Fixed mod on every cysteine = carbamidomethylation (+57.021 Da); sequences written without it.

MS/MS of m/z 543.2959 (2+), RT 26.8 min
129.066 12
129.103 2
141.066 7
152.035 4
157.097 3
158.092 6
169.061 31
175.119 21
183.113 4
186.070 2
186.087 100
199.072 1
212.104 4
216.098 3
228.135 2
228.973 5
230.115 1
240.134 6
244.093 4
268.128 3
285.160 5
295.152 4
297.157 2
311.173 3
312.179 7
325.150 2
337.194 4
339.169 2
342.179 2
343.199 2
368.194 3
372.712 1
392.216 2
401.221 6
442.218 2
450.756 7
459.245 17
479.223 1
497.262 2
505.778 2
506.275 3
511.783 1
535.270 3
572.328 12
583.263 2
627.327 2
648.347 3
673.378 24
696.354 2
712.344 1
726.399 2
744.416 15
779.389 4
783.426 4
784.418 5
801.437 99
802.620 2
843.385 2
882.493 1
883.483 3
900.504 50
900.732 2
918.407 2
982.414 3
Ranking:
1) GQVGATIFHR: firm, 99%
PTMs: none
Monoisotopic mass: 1084.5778 Da
Error: -0.5 ppm
Intensity explained: 85%
Cleavages seen: 8 of 9
Precursor neutral mass: 1084.577 Da
What each peak is:
| m/z | ion |
|---|---|
| 186.087 | b2 |
| 801.437 | y7 |
| 900.504 | y8 |
| 169.061 | b2-NH3 |
| 673.378 | y5 |
| 175.119 | y1 |
| 459.245 | y3 |
| 744.416 | y6 |
| 129.066 | int GA |
| 572.328 | y4 |
| 312.179 | y2 |
| 450.756 | y8++ |
| 401.221 | y7++ |
| 158.092 | a2 |
| 784.418 | y7-NH3 |
| 295.152 | y2-NH3 |
| 783.426 | y7-H2O |
| 212.104 | int GAT-H2O |
| 337.194 | y5++ |
| 506.275 | y9-NH3++ |
| 883.483 | y8-NH3 |
| 268.128 | b3-NH3 |
| 157.097 | int VG |
| 442.218 | y3-NH3 |
| 228.135 | int QV |
| 129.103 | int VG-CO |
| 505.778 | y9-H2O++ |
| 392.216 | y7-H2O++ |
| 726.399 | y6-H2O |
| 342.179 | b4 |
| 325.150 | b4-NH3 |
| 343.199 | int GATI |
| 230.115 | int GAT |
| 372.712 | y6++ |
| 882.493 | y8-H2O |

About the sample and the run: Experimental condition: organism: Metallosphaera javensis and Candidatus Micrarchaeota ARM-1; material: whole cells; treatment: co-culture with symbiont ARM-1. Proteins were digested with trypsin. The fragmentation method was HCD, and the measurements were made on Orbitrap Exploris 480.